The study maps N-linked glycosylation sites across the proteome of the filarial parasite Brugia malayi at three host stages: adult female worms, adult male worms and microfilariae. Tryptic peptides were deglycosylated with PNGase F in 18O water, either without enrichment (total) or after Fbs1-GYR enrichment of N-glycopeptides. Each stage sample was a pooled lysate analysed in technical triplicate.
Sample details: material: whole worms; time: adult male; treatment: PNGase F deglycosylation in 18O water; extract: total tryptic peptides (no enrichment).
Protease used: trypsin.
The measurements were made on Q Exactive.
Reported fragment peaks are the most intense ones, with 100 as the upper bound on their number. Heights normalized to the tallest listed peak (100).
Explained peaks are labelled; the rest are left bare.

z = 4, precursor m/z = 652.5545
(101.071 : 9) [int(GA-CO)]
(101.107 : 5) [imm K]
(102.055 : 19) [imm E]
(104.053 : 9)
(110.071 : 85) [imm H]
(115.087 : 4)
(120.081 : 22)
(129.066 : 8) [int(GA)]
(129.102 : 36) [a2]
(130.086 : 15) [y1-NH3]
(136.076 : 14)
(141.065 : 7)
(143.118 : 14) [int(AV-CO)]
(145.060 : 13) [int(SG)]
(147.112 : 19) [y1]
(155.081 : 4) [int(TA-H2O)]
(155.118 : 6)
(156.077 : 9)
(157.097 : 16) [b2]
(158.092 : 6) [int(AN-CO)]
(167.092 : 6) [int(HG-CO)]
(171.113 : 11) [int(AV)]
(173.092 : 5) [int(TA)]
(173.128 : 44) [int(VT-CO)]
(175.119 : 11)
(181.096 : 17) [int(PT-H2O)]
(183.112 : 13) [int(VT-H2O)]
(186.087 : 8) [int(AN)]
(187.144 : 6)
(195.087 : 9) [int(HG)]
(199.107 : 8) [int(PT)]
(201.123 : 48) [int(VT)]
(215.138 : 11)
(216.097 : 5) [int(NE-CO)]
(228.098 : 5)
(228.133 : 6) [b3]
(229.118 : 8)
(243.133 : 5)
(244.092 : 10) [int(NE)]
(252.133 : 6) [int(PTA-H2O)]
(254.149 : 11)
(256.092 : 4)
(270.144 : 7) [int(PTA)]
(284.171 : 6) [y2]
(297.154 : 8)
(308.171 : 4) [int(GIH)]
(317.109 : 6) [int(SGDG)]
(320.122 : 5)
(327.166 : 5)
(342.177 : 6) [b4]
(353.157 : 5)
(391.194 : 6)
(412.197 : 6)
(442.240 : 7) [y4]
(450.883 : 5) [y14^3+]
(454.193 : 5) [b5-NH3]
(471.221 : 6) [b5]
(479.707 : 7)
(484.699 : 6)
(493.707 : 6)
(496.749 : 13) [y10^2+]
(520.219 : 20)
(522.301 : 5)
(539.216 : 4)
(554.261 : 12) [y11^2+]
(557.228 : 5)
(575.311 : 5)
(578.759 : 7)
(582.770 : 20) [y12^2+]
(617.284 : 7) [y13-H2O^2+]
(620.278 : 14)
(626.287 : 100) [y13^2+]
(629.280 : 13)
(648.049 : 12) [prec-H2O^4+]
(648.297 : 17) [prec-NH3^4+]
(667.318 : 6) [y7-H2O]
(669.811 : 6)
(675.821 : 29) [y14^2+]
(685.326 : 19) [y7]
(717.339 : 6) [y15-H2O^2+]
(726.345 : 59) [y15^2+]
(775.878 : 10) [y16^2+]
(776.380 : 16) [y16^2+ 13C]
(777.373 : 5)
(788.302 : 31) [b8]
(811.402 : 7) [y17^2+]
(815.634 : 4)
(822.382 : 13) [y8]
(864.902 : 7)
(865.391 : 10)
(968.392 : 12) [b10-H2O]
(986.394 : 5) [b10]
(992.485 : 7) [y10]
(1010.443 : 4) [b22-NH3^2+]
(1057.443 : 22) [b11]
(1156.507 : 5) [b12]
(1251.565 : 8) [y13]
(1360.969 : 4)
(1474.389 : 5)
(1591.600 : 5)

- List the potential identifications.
  1. VGANEDSDPTAVTVSGDGIHGGETGHK (near certain, 99%)